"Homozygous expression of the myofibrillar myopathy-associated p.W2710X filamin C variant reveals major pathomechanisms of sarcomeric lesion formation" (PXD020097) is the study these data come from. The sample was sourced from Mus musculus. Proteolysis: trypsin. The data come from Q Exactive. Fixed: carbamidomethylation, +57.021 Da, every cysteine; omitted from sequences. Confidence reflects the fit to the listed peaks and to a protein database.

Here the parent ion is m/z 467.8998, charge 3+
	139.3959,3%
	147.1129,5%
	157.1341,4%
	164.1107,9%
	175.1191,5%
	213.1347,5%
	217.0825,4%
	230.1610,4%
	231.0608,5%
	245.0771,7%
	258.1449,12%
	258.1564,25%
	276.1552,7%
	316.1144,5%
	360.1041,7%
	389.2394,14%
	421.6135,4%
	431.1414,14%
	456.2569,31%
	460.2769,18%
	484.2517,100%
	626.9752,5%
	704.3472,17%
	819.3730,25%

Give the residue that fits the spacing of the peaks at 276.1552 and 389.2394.
With a residue mass of 113.0841, leucine or isoleucine (L/I) matches the gap of 113.0842.

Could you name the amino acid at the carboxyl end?
It is lysine (K).

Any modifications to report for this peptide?
Nope.

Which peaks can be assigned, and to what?
147.11  y_1
217.08  int DE-28
230.16  a_2
231.06  int DD
245.08  int DE
258.14  y_2-18
258.16  b_2
276.16  y_2
316.11  int DEA
360.10  int DDE
389.24  y_3
431.14  int DDEA
456.26  a_4
460.28  y_4
484.25  b_4
704.35  y_6
819.37  y_7

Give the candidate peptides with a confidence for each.
RTPEVDDEALEK
How sure: firm
Other possibilities: n/a

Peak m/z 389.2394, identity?
Assignment for m/z 389.2394: y_3, i.e. the last 3 residues (LEK), charge 1+.

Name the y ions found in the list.
y1, y2, y3, y4, y6 and y7.

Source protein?
Beta-lactoglobulin (LGB, P02754, Bos taurus), residues 140 to 151.